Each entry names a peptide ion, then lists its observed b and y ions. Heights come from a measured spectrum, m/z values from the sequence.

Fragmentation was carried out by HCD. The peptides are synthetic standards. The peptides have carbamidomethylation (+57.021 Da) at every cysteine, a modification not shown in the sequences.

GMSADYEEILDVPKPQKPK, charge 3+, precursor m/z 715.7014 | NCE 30
BEGIN PEAKS
peak_mz:147.113, int:0.12, ann:y1
peak_mz:189.069, int:0.54, ann:b2
peak_mz:244.166, int:0.46, ann:y2
peak_mz:276.101, int:0.23, ann:b3
peak_mz:575.353, int:0.15, ann:y10++
peak_mz:597.372, int:0.31, ann:y5
peak_mz:631.895, int:0.15, ann:y11++
peak_mz:696.417, int:0.31, ann:y12++
peak_mz:760.938, int:0.42, ann:y13++
peak_mz:822.520, int:0.77, ann:y7
peak_mz:842.469, int:0.58, ann:y14++
peak_mz:899.983, int:0.77, ann:y15++
peak_mz:921.588, int:0.23, ann:y8
peak_mz:935.501, int:0.35, ann:y16++
peak_mz:979.017, int:1.00, ann:y17++
peak_mz:1036.615, int:0.27, ann:y9
peak_mz:1149.699, int:0.27, ann:y10
peak_mz:1262.783, int:0.12, ann:y11
END PEAKS

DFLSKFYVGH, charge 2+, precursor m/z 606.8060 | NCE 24
BEGIN PEAKS
peak_mz:156.077, int:0.99, ann:y1
peak_mz:213.098, int:0.79, ann:y2
peak_mz:263.103, int:0.89, ann:b2
peak_mz:312.167, int:0.24, ann:y3
peak_mz:375.700, int:0.04, ann:y6++
peak_mz:376.187, int:0.33, ann:b3
peak_mz:419.216, int:0.13, ann:y7++
peak_mz:463.219, int:0.21, ann:b4
peak_mz:475.230, int:0.23, ann:y4
peak_mz:475.758, int:0.85, ann:y8++
peak_mz:549.293, int:0.60, ann:y9++
peak_mz:591.314, int:0.06, ann:b5
peak_mz:622.298, int:0.50, ann:y5
peak_mz:738.382, int:0.15, ann:b6
peak_mz:750.393, int:0.32, ann:y6
peak_mz:837.425, int:1.00, ann:y7
peak_mz:901.445, int:0.14, ann:b7
peak_mz:950.509, int:0.42, ann:y8
peak_mz:1000.514, int:0.21, ann:b8
peak_mz:1057.535, int:0.27, ann:b9
END PEAKS

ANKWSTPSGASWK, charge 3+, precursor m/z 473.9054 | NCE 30
BEGIN PEAKS
peak_mz:147.113, int:0.10, ann:y1
peak_mz:186.087, int:0.03, ann:b2
peak_mz:314.182, int:0.04, ann:b3
peak_mz:333.192, int:0.11, ann:y2
peak_mz:366.687, int:1.00, ann:y7++
peak_mz:417.211, int:0.04, ann:y8++
peak_mz:420.224, int:0.14, ann:y3
peak_mz:465.227, int:0.01, ann:b9++
peak_mz:491.261, int:0.06, ann:y4
peak_mz:500.262, int:0.09, ann:b4
peak_mz:548.283, int:0.43, ann:y5
peak_mz:587.294, int:0.15, ann:b5
peak_mz:635.315, int:0.75, ann:y6
peak_mz:688.341, int:0.27, ann:b6
peak_mz:732.367, int:0.89, ann:y7
peak_mz:833.415, int:0.07, ann:y8
END PEAKS

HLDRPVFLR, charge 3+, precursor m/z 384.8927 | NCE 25
BEGIN PEAKS
peak_mz:175.119, int:0.08, ann:y1
peak_mz:251.150, int:0.11, ann:b2
peak_mz:261.643, int:0.13, ann:b4++
peak_mz:288.203, int:0.02, ann:y2
peak_mz:316.200, int:0.03, ann:y5++
peak_mz:359.703, int:0.02, ann:b6++
peak_mz:366.177, int:0.02, ann:b3
peak_mz:394.250, int:0.18, ann:y6++
peak_mz:433.238, int:0.05, ann:b7++
peak_mz:435.271, int:0.10, ann:y3
peak_mz:451.764, int:0.39, ann:y7++
peak_mz:489.780, int:0.03, ann:b8++
peak_mz:508.306, int:1.00, ann:y8++
peak_mz:534.340, int:0.02, ann:y4
peak_mz:631.393, int:0.13, ann:y5
END PEAKS

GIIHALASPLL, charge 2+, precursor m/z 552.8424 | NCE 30
BEGIN PEAKS
peak_mz:132.102, int:0.29, ann:y1
peak_mz:171.113, int:0.03, ann:b2
peak_mz:245.186, int:0.09, ann:y2
peak_mz:303.192, int:0.01, ann:b6++
peak_mz:342.239, int:0.40, ann:y3
peak_mz:382.227, int:0.08, ann:b8++
peak_mz:421.256, int:0.10, ann:b4
peak_mz:429.271, int:0.07, ann:y4
peak_mz:430.753, int:0.53, ann:b9++
peak_mz:487.295, int:0.03, ann:b10++
peak_mz:492.293, int:0.26, ann:b5
peak_mz:605.377, int:0.26, ann:b6
peak_mz:676.414, int:0.26, ann:b7
peak_mz:763.446, int:1.00, ann:b8
peak_mz:860.499, int:0.04, ann:b9
peak_mz:973.583, int:0.22, ann:b10
END PEAKS